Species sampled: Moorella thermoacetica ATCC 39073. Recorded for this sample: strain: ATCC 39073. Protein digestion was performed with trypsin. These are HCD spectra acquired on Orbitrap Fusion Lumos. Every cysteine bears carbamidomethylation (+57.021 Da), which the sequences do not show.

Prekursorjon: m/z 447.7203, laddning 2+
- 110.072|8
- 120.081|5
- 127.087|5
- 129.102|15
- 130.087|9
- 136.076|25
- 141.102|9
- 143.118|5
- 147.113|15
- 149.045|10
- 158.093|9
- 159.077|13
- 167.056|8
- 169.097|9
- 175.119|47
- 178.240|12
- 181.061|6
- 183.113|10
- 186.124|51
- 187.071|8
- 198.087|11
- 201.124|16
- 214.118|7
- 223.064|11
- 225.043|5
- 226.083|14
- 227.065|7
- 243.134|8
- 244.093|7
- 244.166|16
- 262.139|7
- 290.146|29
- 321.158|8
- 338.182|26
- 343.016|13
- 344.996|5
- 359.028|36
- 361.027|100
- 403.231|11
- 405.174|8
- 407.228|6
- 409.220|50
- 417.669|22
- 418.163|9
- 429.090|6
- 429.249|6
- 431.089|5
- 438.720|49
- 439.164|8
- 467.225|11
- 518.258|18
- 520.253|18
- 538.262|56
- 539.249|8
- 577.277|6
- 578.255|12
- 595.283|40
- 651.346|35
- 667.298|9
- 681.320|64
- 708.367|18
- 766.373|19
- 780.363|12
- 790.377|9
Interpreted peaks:
- imm Y, 136.08
- y1-17, 158.09
- y1, 175.12
- b2-18, 226.08
- b2-17, 227.07
- b2, 244.09
- y2-17, 321.16
- y2, 338.18
- y3, 409.22
- y4-18, 520.25
- y4, 538.26
- b5-18, 539.25
- y5, 651.35
- y6, 766.37
Top candidate: QDLEAYR
Confidence in the match: very strong, 99%
Modified residues: none; Calculated monoisotopic mass: 893.4243 Da; Explained intensity: 29%; Bond coverage: 6 of 6; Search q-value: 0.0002; Neutral mass: 893.426 Da; Residues whose order the peaks leave open: none